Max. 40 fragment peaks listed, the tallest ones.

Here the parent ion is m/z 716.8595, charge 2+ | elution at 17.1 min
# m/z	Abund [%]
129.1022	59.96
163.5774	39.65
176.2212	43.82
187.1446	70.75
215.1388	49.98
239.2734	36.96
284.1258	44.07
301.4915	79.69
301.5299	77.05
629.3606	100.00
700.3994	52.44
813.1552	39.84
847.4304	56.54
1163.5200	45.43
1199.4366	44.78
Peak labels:
629.3606: y6
700.3994: y7
847.4304: y8
215.1388: b2
129.1022: y1-H2O
187.1446: a2
284.1258: int. PAD
Matches:
1. LTGNAEM[Oxidation]APADAKK: fairly high, 90%
Modified residues: oxidation on M7
Chemical formula: C59H101N17O22S
Monoisotopic mass: 1431.7028 Da
Protein: Large ribosomal subunit protein bL35 (rpmI, A0ABY6I2H5)
Position in protein: 44-57
Taxon: Streptomyces peucetius
Measured neutral mass: 1431.704 Da
Order not shown by the fragments: L1-T2, G3-E6, P9-K14

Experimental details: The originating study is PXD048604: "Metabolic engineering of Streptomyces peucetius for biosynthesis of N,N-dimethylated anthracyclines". The sample was obtained from Streptomyces peucetius subsp. caesius. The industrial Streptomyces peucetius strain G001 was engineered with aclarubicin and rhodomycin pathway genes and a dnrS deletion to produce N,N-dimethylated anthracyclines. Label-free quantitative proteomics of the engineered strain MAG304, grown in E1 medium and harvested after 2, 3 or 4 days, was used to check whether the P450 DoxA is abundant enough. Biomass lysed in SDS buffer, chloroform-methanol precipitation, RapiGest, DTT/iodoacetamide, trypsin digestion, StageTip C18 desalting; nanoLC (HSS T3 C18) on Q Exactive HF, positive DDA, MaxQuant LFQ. enzyme=trypsin. The peptide ions were fragmented by HCD; the mass spectrometer was Q Exactive HF.